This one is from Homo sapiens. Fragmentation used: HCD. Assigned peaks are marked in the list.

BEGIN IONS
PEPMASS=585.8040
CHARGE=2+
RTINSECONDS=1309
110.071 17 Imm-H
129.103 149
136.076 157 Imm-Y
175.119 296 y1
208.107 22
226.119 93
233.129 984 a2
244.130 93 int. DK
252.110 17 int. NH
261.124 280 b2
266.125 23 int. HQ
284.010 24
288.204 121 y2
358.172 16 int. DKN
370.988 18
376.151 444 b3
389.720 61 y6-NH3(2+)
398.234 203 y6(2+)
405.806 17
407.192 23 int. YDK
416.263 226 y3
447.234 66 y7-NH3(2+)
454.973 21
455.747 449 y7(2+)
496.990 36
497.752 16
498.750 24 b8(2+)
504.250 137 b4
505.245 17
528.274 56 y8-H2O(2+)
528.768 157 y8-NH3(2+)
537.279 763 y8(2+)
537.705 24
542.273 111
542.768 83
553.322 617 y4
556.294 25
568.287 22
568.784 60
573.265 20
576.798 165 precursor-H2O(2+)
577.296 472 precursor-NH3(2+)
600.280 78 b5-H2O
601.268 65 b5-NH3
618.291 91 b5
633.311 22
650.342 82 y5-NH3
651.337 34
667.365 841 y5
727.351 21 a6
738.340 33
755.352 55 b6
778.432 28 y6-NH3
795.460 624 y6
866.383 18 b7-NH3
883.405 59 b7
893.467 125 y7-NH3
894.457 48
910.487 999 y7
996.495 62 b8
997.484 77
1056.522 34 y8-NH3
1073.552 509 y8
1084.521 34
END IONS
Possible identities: {"PYDKNHQIR": "high"}
Mods: none; Elemental formula: C51H79N17O15; Error: -0.6 ppm; Explained intensity: 90%; Taxon: Homo sapiens; Observed mass: 1169.593 Da